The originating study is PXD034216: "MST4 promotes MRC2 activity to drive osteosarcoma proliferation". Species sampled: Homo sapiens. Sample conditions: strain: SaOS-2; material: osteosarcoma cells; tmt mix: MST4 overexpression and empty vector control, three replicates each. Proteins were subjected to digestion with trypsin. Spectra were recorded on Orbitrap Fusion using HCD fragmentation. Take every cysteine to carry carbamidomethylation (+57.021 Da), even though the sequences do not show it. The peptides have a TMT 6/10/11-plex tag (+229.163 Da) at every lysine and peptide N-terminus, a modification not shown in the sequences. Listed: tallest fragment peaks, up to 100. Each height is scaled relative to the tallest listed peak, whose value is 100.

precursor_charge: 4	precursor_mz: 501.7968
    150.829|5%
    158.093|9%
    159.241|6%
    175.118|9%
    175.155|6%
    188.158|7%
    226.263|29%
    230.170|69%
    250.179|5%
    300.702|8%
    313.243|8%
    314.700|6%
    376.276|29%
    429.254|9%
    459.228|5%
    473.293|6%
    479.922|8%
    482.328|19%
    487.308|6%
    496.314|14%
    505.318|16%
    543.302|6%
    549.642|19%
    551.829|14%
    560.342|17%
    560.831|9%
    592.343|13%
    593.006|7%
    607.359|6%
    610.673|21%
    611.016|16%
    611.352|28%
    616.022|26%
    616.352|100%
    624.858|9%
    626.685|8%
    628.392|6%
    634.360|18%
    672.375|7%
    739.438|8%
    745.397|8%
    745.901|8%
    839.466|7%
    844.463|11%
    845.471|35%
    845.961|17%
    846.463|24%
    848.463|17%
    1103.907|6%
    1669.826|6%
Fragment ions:
616.35 y3-H2O
230.17 tag ion
376.28 y1
482.33 b2-NH3
634.36 y3
560.34 y5²⁺
505.32 y2
496.31 y4²⁺
551.83 y5-NH3²⁺
624.86 y6²⁺
739.44 b4-NH3
628.39 b3
314.70 b3²⁺
487.31 y2-H2O
250.18 b2²⁺
Shortlist: {"LREQEQKEEK": "very high, 99%"}
Formula: C78[13C]12H153N20[15N]3O27; Bond coverage: 8 of 9; Species: Homo sapiens; Measured neutral mass: 2003.158 Da